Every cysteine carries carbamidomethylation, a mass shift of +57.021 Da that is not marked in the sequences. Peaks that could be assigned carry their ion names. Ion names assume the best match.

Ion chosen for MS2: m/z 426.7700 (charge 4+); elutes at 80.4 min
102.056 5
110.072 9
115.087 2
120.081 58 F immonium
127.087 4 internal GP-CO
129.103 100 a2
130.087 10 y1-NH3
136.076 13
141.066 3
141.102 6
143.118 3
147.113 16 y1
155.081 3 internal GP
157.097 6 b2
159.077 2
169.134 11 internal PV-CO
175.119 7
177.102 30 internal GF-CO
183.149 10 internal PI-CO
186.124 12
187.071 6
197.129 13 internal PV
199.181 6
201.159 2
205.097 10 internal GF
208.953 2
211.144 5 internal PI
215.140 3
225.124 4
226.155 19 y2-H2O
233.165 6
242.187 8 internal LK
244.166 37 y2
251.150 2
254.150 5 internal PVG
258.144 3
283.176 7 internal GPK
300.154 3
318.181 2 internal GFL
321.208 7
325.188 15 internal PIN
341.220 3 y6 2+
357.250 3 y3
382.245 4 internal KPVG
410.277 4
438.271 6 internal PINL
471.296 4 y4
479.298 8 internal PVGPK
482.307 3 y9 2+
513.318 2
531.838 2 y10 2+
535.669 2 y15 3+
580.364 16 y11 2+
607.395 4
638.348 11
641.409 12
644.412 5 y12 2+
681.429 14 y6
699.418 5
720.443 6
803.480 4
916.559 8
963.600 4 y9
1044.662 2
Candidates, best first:
1. VGFLKPVGPKPINLPK (99%)
Molecular formula: C83H138N20O18 | Monoisotopic mass: 1703.0498 Da | Mass error: +0.6 ppm | Explained intensity: 73% | From protein: FYN-binding protein 1 (FYB1, O15117) | Protein positions: 107-122 | Stretches of unproven order: F3-L4, G8-K10, P11-I12

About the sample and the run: Taxonomy: Homo sapiens. Experimental condition: material: peripheral blood mononuclear cells; treatment: inflammatory stimulation; extract: nuclear proteins; method: Q Exactive LC-MS/MS. Digestion enzyme: trypsin. Frag. method: HCD.